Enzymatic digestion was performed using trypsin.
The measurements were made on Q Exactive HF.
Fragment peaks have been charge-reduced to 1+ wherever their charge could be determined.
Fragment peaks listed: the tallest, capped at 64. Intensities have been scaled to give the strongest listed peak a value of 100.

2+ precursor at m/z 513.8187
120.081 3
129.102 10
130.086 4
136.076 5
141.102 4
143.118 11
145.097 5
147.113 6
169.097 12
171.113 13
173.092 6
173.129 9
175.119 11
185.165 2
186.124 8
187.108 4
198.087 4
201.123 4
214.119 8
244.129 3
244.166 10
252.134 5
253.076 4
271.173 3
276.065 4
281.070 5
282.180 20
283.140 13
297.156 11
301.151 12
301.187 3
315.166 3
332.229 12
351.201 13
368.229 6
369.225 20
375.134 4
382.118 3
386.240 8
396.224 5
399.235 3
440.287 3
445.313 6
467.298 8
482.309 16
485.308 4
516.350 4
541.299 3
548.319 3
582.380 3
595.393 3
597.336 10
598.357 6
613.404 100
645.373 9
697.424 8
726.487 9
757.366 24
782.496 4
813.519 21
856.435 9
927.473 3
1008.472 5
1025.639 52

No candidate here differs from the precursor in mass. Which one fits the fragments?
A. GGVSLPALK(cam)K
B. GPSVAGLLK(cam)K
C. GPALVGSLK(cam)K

Candidate A.

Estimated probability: 90%
Annotated peaks: [(129.102, "y1-H2O"), (130.086, "y1-NH3"), (147.113, "y1"), (186.124, "a3"), (214.119, "b3"), (244.129, "internal GVS"), (282.180, "internal LPA"), (283.140, "b4-H2O"), (301.151, "b4"), (332.229, "y2"), (396.224, "b5-H2O"), (445.313, "y3"), (467.298, "internal PALK(cam)"), (485.308, "y9(2+)"), (516.350, "y4"), (613.404, "y5"), (726.487, "y6"), (813.519, "y7")]